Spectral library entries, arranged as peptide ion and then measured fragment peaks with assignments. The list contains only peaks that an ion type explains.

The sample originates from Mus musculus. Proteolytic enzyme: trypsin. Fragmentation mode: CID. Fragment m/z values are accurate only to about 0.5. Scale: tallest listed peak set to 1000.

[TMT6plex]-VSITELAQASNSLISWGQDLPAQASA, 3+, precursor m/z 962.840
526.2 ... 30 [y6-H2O]
529.3 ... 23 [b3]
544.2 ... 402 [y6]
545.2 ... 85 [y6 13C]
657.3 ... 40 [y7]
759.1 ... 31 [b5]
772.2 ... 83 [y8]
829.1 ... 568 [b14^2]
872.3 ... 111 [b6 or b15^2]
900.3 ... 31 [y9]
943.5 ... 72 [b7]
944.4 ... 31 [b7 13C]
1071.4 ... 78 [b8]
1072.6 ... 38 [b8 13C]
1115.8 ... 104 [b19^2]
1142.5 ... 118 [b9]
1163.6 ... 149 [b20-H2O^2 or b20-NH3^2]
1172.5 ... 1000 [b20^2]
1230.4 ... 123 [y12]
1231.6 ... 117 [y12 13C]
1320.3 ... 24 [b23^2]
1656.7 ... 69 [b14]
1657.7 ... 94 [y16]
Confidence: near certain